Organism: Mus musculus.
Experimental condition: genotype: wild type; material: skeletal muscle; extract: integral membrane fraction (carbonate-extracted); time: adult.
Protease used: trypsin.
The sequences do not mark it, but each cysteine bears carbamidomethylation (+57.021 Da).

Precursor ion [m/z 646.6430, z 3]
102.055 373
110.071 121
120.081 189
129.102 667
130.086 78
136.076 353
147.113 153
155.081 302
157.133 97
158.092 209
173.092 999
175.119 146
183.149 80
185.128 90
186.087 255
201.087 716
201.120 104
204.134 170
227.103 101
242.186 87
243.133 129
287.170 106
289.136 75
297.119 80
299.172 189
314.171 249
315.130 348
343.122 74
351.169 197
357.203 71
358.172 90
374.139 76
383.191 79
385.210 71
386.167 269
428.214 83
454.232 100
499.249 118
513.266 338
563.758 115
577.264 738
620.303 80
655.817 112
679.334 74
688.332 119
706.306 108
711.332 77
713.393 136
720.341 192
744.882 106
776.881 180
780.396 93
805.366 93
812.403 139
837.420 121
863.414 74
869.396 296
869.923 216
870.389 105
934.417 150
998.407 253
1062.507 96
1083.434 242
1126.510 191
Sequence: AENAIEALKEYEPEM[Oxidation]GK
Certainty: 0.98
Molecular formula: C83H132N20O31S; Precursor mass error: -0.8 ppm; Intensity explained: 76%; Backbone bonds with an ion: 13 of 16; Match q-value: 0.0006; Peptide ends: one end was not made by the enzyme
Identified fragments:
ion	m/z
imm. E	102.055
y1-H2O+	129.102
y1-NH3+	130.086
imm. Y	136.076
y1+	147.113
int AI-CO	157.133
int NA-CO	158.092
a2+	173.092
int AI	185.128
int NA	186.087
b2+	201.087
y2+	204.134
int EP	227.103
int LK	242.186
int IE	243.133
y3-CH4SO+	287.170
y5++	289.136
b3-H2O+	297.119
int NAI	299.172
int AIE	314.171
b3+	315.130
y3+	351.169
a4+	358.172
int PEM[Oxidation]	374.139
int AIEA	385.210
b4+	386.167
int ENAI	428.214
b5+	499.249
y5-CH4SO+	513.266
y9++	563.758
y5+	577.264
y10++	620.303
y11++	655.817
y6+	706.306
y12-H2O++	711.332
y12++	720.341
y13-CH4SO++	744.882
y13++	776.881
y7-CH4SO+	805.366
y8-CH4SO+	934.417
y8+	998.407
y9-CH4SO+	1062.507
y9+	1126.510